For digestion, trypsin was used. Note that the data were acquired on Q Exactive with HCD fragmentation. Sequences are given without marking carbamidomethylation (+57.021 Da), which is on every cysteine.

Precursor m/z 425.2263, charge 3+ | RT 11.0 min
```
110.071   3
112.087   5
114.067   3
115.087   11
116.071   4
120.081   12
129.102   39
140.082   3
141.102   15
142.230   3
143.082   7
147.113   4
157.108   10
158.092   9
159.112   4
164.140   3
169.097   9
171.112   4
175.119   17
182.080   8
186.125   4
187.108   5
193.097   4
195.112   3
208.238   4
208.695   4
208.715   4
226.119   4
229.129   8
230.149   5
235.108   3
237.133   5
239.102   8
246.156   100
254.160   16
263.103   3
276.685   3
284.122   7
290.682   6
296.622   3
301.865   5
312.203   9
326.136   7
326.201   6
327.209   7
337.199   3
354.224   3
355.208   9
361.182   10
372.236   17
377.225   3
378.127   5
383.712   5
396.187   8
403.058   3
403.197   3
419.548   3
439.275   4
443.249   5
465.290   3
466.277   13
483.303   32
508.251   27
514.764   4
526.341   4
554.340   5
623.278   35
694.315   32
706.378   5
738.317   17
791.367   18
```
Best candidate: RPTKPADFDAR
P(correct): 99%
PTMs: none | Formula: C55H88N18O17 | Theoretical neutral mass: 1272.6575 Da | Precursor mass error: -0.3 ppm | Bond coverage: 9 of 10 | Measured neutral mass: 1272.657 Da
Peak labels:
y1: 175.12
y2: 246.16
y3: 361.18
y4: 508.25
y5: 623.28
y6: 694.32
y7: 791.37
y7^2+: 396.19
b2: 254.16
b3: 355.21
b4: 483.30
b5^2+: 290.68
b6^2+: 326.20
b7^2+: 383.71
b9^2+: 514.76
y1-H2O: 157.11
y1-NH3: 158.09
y2-NH3: 229.13
b2-NH3: 237.13
b3-H2O: 337.20
b4-H2O: 465.29
b4-NH3: 466.28
precursor-NH3^3+: 419.55
internal-PA-CO: 141.10
internal-PA: 169.10
internal-TK: 230.15
internal-DF-CO: 235.11
internal-DF: 263.10
internal-PAD: 284.12
internal-DFD: 378.13
R-NH3 immonium: 112.09
F immonium: 120.08